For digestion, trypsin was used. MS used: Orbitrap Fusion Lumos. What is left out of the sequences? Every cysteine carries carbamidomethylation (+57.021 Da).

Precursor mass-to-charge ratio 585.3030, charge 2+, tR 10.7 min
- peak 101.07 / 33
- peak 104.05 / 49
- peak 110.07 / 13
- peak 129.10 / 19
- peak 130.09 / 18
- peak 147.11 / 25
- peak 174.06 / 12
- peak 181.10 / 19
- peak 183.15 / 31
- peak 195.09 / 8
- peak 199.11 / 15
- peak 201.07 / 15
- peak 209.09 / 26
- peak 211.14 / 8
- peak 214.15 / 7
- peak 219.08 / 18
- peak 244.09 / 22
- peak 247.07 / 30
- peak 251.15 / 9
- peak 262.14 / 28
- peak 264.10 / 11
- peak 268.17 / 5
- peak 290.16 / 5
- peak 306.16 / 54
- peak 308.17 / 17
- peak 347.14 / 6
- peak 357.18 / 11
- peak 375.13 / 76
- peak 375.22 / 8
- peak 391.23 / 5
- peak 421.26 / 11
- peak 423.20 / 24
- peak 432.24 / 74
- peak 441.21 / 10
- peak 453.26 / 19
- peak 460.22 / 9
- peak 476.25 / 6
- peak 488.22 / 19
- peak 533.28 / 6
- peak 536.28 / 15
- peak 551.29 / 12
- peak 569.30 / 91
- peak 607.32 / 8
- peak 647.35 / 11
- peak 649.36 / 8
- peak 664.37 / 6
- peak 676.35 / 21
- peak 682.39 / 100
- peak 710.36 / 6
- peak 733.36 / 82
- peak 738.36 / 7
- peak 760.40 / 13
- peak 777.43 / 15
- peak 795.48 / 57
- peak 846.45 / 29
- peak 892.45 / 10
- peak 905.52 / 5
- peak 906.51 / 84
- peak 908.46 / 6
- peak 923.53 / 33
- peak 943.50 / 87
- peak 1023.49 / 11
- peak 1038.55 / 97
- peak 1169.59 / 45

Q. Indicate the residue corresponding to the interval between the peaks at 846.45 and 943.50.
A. The gap equals 97.05 and corresponds to proline (P), which has a residue mass of 97.05.

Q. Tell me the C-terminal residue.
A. Arginine (R)

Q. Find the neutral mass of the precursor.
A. 1168.591 Da, which is the difference m/z − 1.00728 multiplied by 2.

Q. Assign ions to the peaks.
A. 306.16 is y2, 676.35 is y6, 733.36 is y7, 846.45 is y8, 943.50 is y9, 209.09 is b2-H2O, 476.25 is b5-H2O, 199.11 is a2, 1169.59 is parent, 268.17 is int(PLG), 104.05 is M immonium

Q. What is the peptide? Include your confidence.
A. EPPLGGVVDMR (very strong, 99%)

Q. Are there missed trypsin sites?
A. It has none.

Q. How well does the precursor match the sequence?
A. The computed m/z is 585.3028; the error is therefore +0.3 ppm.

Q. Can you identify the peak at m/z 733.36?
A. That's y7 at m/z 733.36, in other words the last 7 residues (GGVVDMR), charge 1+.